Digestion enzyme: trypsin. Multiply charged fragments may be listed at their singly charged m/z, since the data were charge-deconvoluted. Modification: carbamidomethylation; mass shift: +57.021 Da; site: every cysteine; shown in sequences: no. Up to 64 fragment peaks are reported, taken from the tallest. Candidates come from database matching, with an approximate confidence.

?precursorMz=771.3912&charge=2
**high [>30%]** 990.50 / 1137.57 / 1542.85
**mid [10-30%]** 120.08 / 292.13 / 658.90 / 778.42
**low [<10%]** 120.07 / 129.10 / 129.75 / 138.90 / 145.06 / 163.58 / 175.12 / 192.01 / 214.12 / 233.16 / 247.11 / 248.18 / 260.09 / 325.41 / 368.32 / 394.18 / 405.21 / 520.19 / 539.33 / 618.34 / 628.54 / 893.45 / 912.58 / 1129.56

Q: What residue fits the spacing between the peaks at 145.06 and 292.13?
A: Gap: 147.07 | Match: phenylalanine (F) | Residue mass: 147.07

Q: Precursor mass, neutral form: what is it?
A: It is 1540.768 Da, since (m/z − 1.00728) × 2 gives that value.

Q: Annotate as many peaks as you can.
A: 120.08 [immonium F], 145.06 [b2], 175.12 [y1], 292.13 [b3], 405.21 [b4], 778.42 [y6], 893.45 [y7], 990.50 [y8], 1137.57 [y9]

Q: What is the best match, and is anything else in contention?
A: SGFLFPDFQSLQR (99%)